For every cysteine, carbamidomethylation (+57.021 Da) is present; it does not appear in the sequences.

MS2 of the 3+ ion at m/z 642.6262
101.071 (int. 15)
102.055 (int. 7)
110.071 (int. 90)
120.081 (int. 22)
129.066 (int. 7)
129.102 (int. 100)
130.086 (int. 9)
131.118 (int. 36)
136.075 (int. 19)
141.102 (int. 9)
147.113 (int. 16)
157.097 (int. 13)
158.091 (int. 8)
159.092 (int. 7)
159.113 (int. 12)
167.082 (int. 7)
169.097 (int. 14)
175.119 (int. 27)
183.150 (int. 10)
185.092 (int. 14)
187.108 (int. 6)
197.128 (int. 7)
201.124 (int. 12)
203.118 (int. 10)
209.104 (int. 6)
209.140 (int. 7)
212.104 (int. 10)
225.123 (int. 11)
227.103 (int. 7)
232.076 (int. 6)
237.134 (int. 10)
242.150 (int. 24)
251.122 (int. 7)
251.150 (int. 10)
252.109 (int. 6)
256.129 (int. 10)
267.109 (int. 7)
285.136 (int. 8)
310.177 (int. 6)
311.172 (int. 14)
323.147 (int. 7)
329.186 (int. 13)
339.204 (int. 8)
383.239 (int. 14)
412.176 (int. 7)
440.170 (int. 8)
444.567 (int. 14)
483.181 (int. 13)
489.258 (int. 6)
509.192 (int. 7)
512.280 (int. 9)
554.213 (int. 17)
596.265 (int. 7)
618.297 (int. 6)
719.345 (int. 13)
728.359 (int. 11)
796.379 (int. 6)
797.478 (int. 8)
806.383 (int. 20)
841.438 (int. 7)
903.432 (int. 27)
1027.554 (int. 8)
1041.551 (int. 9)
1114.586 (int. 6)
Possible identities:
  ACAHNPTGVDPSTEQWR (confident, 99%)
Modified residues: only the fixed ones; Calculated monoisotopic mass: 1924.8486 Da; Precursor mass error: +4.2 ppm; Intensity explained: 32%; Bonds covered: 9 of 16; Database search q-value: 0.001; Termini: one end was not made by the enzyme; Order not shown by the fragments: A1-C2, A3-H4, P6-D10, Q15-W16
Assignments: {"110.07": "imm(H)", "175.12": "y_1", "903.43": "y_7", "806.38": "y_6", "554.21": "b_5", "101.07": "imm(Q)", "719.35": "y_5", "256.13": "internal PTG", "158.09": "y_1-NH3", "440.17": "b_4", "412.18": "a_4", "323.15": "internal AHN", "102.06": "imm(E)", "159.09": "imm(W)", "489.26": "y_3", "618.30": "y_4", "232.08": "b_2"}

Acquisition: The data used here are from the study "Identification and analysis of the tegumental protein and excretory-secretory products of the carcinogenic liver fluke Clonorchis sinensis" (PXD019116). The study's record names Rattus norvegicus and Clonorchis sinensis. Proteins in urea lysis buffer were acetone precipitated, reduced, alkylated and trypsin digested, then desalted on Strata X SPE. NanoLC (EASY-nLC 1000, C18) coupled to an LTQ Orbitrap Elite, data-dependent top-20 HCD. Conditions of this sample: time: adult stage. The protease here was trypsin. MS used: LTQ Orbitrap Elite.